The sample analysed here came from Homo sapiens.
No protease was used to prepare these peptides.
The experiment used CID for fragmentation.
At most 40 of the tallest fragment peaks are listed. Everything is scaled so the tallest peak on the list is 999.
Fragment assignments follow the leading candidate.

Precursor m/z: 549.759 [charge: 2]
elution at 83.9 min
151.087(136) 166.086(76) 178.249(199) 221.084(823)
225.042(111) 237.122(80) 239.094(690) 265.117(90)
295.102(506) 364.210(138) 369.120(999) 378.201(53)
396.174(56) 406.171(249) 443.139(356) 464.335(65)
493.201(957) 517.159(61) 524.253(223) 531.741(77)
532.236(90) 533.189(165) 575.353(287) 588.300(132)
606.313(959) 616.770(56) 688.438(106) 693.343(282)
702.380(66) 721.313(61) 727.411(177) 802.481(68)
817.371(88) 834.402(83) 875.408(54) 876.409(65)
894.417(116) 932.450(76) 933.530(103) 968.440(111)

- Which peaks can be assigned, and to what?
  a2 (237.122), b2 (265.117), b3 (378.201), y3 (406.171), y4 (493.201), b5-H2O (588.300), b5 (606.313), b6 (693.343), y6 (721.313), y7-NH3 (817.371), y7 (834.402), b8-H2O (876.409), b8 (894.417)

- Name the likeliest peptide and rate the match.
  TYLDLSSNW (prob. 0.99)

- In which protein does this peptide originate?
  Transforming growth factor beta activator LRRC33 (NRROS, Q86YC3), residues 488 to 496.

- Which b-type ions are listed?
  b2, b3, b5, b6 and b8.